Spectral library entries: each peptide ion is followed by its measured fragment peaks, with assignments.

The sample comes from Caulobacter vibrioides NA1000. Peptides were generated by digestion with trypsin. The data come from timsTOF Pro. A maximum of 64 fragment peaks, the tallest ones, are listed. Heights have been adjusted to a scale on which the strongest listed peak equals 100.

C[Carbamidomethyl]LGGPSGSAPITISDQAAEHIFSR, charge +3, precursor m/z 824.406
229.099 [3]
246.126 [28] "a2+"
248.122 [2]
274.122 [13] "b2+"
312.194 [3] "int(PIT)"
331.143 [20] "b3+"
338.142 [2]
382.173 [3]
388.166 [20] "b4+"
400.180 [2]
409.218 [9] "y3+"
458.210 [2]
496.217 [8]
514.227 [5]
522.305 [5] "y4+"
526.228 [2]
544.253 [3] "a6+"
572.251 [6] "b6+"
597.308 [2]
611.249 [2]
627.333 [3] "int(PITISD)"
629.273 [2] "b7+"
659.362 [13] "y5+"
698.292 [2] "b8-H2O+"
716.304 [2] "b8+"
724.363 [3]
769.333 [5] "b9-H2O+"
771.399 [2]
774.724 [2]
787.343 [9] "b9+"
788.410 [6] "y6+"
826.415 [3]
834.938 [2]
859.445 [7] "y7+"
885.395 [2]
930.472 [13] "y8+"
994.497 [4]
997.480 [5] "b11+"
1058.540 [8] "y9+"
1071.537 [20]
1080.515 [3] "b12-H2O+"
1098.521 [4] "b12+"
1173.571 [6] "y10+"
1260.598 [14] "y11+"
1373.687 [8] "y12+"
1474.730 [9] "y13+"
1684.869 [34] "y15+"
1755.907 [16] "y16+"
1842.947 [11] "y17+"
1899.956 [26] "y18+"
1986.994 [14] "y19+"
2066.040 [5] "y20-H2O+"
2084.047 [87] "y20+"
2087.049 [3]
2088.055 [6]
2122.058 [3]
2141.064 [40] "y21+"
2145.096 [3]
2180.079 [9] "y22-H2O+"
2198.086 [100] "y22+"
2323.163 [3]
2437.163 [3]
2453.193 [19]
2471.201 [95] "parent+"
Est. probability: 0.99

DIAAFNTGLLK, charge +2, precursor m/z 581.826
201.122 [10] "a2+"
217.100 [5]
226.071 [5]
229.115 [13] "b2+"
230.123 [6]
231.121 [5]
262.117 [5] "int(FN)"
290.147 [7]
299.133 [9]
300.156 [29] "b3+"
309.155 [5]
312.130 [4]
315.167 [4]
331.171 [5]
371.188 [6] "b4+"
374.187 [7]
387.724 [5] "y7-H2O++"
397.180 [4]
421.235 [4]
446.198 [6]
452.222 [5]
459.271 [6]
473.267 [4]
482.287 [4]
491.280 [5]
505.242 [10]
506.272 [4]
513.323 [5]
515.263 [17]
531.353 [6] "y5+"
571.312 [6]
587.285 [8]
593.337 [5]
600.359 [6]
601.330 [5]
605.317 [6]
609.367 [5]
627.377 [17] "y6-H2O+"
640.316 [6]
645.393 [26] "y6+"
646.357 [5]
647.403 [6]
657.339 [5]
672.332 [4]
701.361 [4]
704.329 [4]
747.447 [5]
748.451 [5]
757.420 [5]
770.409 [9]
776.441 [7]
782.359 [5]
787.426 [5]
792.461 [60] "y7+"
797.434 [5]
831.486 [5]
841.438 [5]
863.497 [47] "y8+"
863.525 [6]
864.478 [7]
878.503 [4]
898.541 [5]
934.542 [100] "y9+"
1026.930 [4]
Est. probability: 0.99

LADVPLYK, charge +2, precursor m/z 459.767
183.288 [4]
229.117 [3]
240.176 [4]
257.111 [3]
259.325 [4]
284.155 [6]
293.151 [4] "y2-NH3+"
295.096 [3]
300.150 [10]
300.159 [10] "b3+"
310.174 [30] "y2+"
312.156 [22] "int(DVP)"
314.162 [3]
322.096 [3]
322.189 [3]
326.796 [3]
328.186 [7]
332.177 [6]
334.172 [3]
371.234 [3]
375.775 [6]
381.211 [12] "b4-H2O+"
382.220 [5]
383.191 [3] "int(ADVP)"
384.199 [3]
388.242 [3]
394.719 [5] "y7-NH3++"
396.211 [3]
397.248 [9]
399.225 [8] "b4+"
406.034 [4]
425.239 [5] "int(DVPL)"
466.234 [5]
468.285 [3] "a5+"
491.245 [3]
494.296 [28]
496.277 [9] "b5+"
496.295 [4]
497.248 [4]
497.297 [5]
510.317 [3]
530.335 [3]
538.256 [3]
542.328 [3]
543.273 [6]
547.221 [3]
564.297 [3]
565.260 [4]
572.292 [3]
608.351 [4]
609.324 [54]
612.330 [8]
631.351 [6]
633.339 [3]
633.359 [3]
641.323 [6]
654.358 [3]
679.355 [3]
691.315 [3]
708.390 [52]
718.377 [3]
792.353 [3]
805.447 [100] "y7+"
807.448 [13]
Est. probability: 0.90

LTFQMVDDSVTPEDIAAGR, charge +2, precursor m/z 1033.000
276.132 [9]
303.177 [9] "y3+"
344.195 [12] "b3-H2O+"
357.215 [9]
374.215 [20] "y4+"
377.183 [6] "int(TFQ)"
379.239 [5]
428.214 [6]
452.287 [11]
470.299 [12]
472.257 [5] "b4-H2O+"
476.213 [8]
487.299 [7] "y5+"
490.268 [14] "b4+"
508.224 [9] "int(TFQM)"
545.309 [4]
565.372 [7]
589.297 [11]
602.288 [12]
602.327 [9] "y6+"
621.304 [19] "b5+"
693.398 [8]
702.352 [10]
712.429 [8]
717.354 [23]
720.378 [27] "b6+"
799.396 [7]
828.423 [38] "y8+"
830.434 [18]
835.401 [7] "b7+"
897.501 [13]
914.536 [5]
929.474 [44] "y9+"
950.433 [6] "b8+"
1008.540 [6]
1025.568 [9]
1026.568 [13]
1028.542 [17] "y10+"
1039.590 [5]
1040.571 [45]
1115.569 [16] "y11+"
1118.514 [6] "b10-H2O+"
1137.527 [4]
1161.561 [6]
1168.646 [7]
1230.609 [4] "y12+"
1237.571 [10] "b11+"
1345.627 [8] "y13+"
1444.704 [5] "y14+"
1674.839 [6]
1767.908 [5]
1832.842 [8] "y17-H2O+"
1850.854 [10] "y17+"
2046.984 [14]
2046.992 [13]
2047.113 [16]
2047.950 [6]
2064.992 [100] "parent+"
2065.133 [25]
2065.154 [17]
2065.197 [9]
2067.131 [13]
2067.986 [21]
2477.340 [4]
Est. probability: 0.99